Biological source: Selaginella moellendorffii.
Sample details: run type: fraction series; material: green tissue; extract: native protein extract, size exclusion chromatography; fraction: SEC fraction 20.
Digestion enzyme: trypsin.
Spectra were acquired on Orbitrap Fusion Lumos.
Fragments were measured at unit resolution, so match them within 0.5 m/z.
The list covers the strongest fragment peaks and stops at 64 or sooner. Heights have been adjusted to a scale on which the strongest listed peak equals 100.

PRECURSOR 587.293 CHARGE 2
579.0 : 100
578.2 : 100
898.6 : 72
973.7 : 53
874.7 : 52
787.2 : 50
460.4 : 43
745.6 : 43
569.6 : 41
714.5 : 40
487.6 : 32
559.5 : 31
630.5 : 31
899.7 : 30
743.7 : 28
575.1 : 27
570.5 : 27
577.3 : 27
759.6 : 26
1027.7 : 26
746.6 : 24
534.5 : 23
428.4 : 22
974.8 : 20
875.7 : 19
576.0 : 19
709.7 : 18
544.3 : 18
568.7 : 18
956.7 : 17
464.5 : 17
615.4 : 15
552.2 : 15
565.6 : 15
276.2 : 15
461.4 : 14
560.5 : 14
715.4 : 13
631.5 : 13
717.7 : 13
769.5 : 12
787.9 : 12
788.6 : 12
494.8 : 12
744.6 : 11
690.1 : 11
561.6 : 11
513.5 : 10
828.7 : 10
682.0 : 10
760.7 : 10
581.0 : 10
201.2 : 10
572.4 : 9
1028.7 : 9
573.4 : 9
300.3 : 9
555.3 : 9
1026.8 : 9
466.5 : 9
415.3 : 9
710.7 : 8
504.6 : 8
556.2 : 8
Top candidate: AEVDEAVNQAK [very strong]
Mods: none | Calculated monoisotopic mass: 1172.5673 Da | Cleavages seen: 9 of 10 | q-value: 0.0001 | Precursor neutral mass: 1172.571 Da
Peak annotations: 201.2 -> b2, 300.3 -> b3, 415.3 -> b4, 460.4 -> y4, 461.4 -> y4 13C, 487.6 -> y9 2+, 544.3 -> b5, 552.2 -> y10 2+, 559.5 -> y5, 560.5 -> y5 13C, 578.2 -> prec-H2O 2+, 615.4 -> b6, 630.5 -> y6, 631.5 -> y6 13C, 714.5 -> b7, 715.4 -> b7 13C, 759.6 -> y7, 760.7 -> y7 13C, 828.7 -> b8, 874.7 -> y8, 875.7 -> y8 13C, 956.7 -> b9 or y9-NH3, 973.7 -> y9, 974.8 -> y9 13C, 1027.7 -> b10, 1028.7 -> b10 13C